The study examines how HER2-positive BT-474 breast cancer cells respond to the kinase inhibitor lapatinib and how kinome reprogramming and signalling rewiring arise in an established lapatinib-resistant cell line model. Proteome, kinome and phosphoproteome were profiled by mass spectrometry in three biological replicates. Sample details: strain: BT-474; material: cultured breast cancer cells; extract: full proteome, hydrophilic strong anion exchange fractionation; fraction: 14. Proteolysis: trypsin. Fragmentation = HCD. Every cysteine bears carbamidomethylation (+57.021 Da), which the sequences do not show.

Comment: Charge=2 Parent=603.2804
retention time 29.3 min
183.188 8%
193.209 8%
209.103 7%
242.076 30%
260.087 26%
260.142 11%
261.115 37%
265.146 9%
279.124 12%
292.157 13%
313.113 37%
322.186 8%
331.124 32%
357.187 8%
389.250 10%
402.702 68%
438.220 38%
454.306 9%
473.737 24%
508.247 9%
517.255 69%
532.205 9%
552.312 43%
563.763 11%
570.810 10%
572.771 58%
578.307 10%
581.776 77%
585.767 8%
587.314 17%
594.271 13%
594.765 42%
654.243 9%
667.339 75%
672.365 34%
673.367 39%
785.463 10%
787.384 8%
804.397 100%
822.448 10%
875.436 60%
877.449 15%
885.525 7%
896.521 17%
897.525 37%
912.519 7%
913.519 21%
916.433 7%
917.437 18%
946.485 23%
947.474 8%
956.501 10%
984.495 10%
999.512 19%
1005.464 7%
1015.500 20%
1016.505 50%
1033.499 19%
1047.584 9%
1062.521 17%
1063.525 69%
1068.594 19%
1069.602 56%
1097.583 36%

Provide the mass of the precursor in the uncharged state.
Computed: 1204.546 Da. Method: (m/z − 1.00728) × 2.

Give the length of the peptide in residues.
It contains 10 residues.

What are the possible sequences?
(carb)-ESAAHDYTLR - almost certain, 99%

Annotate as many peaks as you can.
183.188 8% ?
193.209 8% ?
209.103 7% internal AH
242.076 30% b2-H2O
260.087 26% b2
260.142 11% ?
261.115 37% ?
265.146 9% ?
279.124 12% ?
292.157 13% ?
313.113 37% b3-H2O
322.186 8% ?
331.124 32% b3
357.187 8% ?
389.250 10% y3
402.702 68% y6 2+
438.220 38% y7 2+
454.306 9% ?
473.737 24% y8 2+
508.247 9% y9-H2O 2+
517.255 69% y9 2+
532.205 9% ?
552.312 43% y4
563.763 11% ?
570.810 10% ?
572.771 58% ?
578.307 10% ?
581.776 77% ?
585.767 8% ?
587.314 17% ?
594.271 13% precursor-H2O 2+
594.765 42% precursor-NH3 2+
654.243 9% b6
667.339 75% y5
672.365 34% ?
673.367 39% ?
785.463 10% ?
787.384 8% ?
804.397 100% y6
822.448 10% ?
875.436 60% y7
877.449 15% ?
885.525 7% ?
896.521 17% ?
897.525 37% ?
912.519 7% ?
913.519 21% ?
916.433 7% ?
917.437 18% ?
946.485 23% ?
947.474 8% ?
956.501 10% ?
984.495 10% ?
999.512 19% ?
1005.464 7% ?
1015.500 20% y9-H2O
1016.505 50% ?
1033.499 19% y9
1047.584 9% ?
1062.521 17% ?
1063.525 69% ?
1068.594 19% ?
1069.602 56% ?
1097.583 36% ?

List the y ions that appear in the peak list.
y3, y4, y5, y6, y7, y8 and y9.